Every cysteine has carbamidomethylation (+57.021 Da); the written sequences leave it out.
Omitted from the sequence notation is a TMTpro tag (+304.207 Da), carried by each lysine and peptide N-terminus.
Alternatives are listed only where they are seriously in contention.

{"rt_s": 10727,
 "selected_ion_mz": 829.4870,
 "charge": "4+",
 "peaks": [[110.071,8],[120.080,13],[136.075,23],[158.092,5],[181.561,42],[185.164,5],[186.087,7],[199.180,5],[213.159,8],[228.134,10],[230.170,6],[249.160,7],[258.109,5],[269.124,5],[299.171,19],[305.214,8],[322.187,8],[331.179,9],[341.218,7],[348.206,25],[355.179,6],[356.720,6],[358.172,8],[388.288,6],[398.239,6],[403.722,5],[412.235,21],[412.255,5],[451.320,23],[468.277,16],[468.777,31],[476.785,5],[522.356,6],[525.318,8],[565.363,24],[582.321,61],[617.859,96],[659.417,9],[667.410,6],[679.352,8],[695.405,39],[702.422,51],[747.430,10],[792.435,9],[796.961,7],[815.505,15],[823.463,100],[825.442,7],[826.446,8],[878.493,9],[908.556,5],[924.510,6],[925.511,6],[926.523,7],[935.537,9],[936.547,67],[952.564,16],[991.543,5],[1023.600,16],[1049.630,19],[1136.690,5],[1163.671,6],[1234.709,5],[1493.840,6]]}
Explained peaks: 451.320 -> y1 +K; 565.363 -> y2 +N; 702.422 -> y3 +H; 815.505 -> y4 +I; 952.564 -> y5 +H; 476.785 -> y5 2+; 1023.600 -> y6 +A; 1136.690 -> y7 +I; 1493.840 -> y11; 747.430 -> y11 2+; 796.961 -> y12 2+ +V; 878.493 -> y13 2+ +Y; 468.277 -> b1 +Y; 582.321 -> b2 +N; 695.405 -> b3 +L; 823.463 -> b4 +Q; 936.547 -> b5 +L; 1049.630 -> b6 +I; 1163.671 -> b7 +N; 1234.709 -> b8 +A; 935.537 -> y5-NH3; 926.523 -> y14-NH3 2+; 667.410 -> a3; 908.556 -> a5; 158.092 -> internal-NA-CO; 185.164 -> internal-LV-CO; 186.087 -> internal-NA; 213.159 -> internal-LV; 228.134 -> internal-NL; 299.171 -> internal-INA; 322.187 -> internal-IAH; 341.218 -> internal-LIN; 358.172 -> internal-GTQA; 398.239 -> internal-NALV; 412.255 -> internal-LINA; 110.071 -> imm H; 136.075 -> imm Y; 305.214 -> tag ion
First choice: YNLQLINALVLYVGTQAIAHIHNK (prob. 99%)
PTMs: only the fixed ones; Molecular formula: C141[13C]14H250N36[15N]4O39; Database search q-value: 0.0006; Organism: Homo sapiens; Precursor neutral mass: 3313.919 Da; Residues whose order the peaks leave open: L9-L11, G14-A17

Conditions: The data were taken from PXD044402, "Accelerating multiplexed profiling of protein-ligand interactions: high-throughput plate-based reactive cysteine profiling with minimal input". Sample from Homo sapiens. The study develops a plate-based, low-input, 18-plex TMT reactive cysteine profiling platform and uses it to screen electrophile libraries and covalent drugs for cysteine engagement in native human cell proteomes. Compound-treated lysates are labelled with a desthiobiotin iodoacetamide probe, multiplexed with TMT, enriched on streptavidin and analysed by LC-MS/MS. Sample details: strain: HEK293T; material: cell lysate; extract: DBIA-labelled cysteine peptides, streptavidin enrichment. Peptides were produced with trypsin as the protease. The measurements used Orbitrap Eclipse as the mass spectrometer and HCD for fragmentation.